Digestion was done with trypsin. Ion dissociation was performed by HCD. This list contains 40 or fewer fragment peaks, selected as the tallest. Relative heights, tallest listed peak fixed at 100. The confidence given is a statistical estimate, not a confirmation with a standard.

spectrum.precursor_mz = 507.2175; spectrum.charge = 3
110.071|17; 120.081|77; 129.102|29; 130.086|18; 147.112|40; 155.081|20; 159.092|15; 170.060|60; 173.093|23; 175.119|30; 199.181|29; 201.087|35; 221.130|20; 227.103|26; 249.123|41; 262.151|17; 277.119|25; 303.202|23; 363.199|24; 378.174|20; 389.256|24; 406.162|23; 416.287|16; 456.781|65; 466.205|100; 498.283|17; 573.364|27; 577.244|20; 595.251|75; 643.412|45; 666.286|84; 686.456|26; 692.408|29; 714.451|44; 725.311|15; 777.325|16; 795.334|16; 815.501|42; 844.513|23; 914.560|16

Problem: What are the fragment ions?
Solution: 175.119 -> y1, 262.151 -> y2, 363.199 -> y3, 466.205 -> y4, 595.251 -> y5, 666.286 -> y6, 795.334 -> y7, 249.123 -> b2, 725.311 -> b6, 577.244 -> y5-H2O, 777.325 -> y7-H2O, 221.130 -> a2, 173.093 -> int. EA-CO, 201.087 -> int. EA, 277.119 -> int. FE, 406.162 -> int. FEE, 120.081 -> imm. F

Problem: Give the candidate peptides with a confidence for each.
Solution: FTFEEAEAECTSR
Probability correct: 99%

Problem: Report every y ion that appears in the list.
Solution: y1, y2, y3, y4, y5, y6 and y7.

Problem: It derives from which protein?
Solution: Versican core protein (Vcan, Q62059, Mus musculus), residues 261 to 273.

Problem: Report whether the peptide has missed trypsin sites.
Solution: The peptide contains none.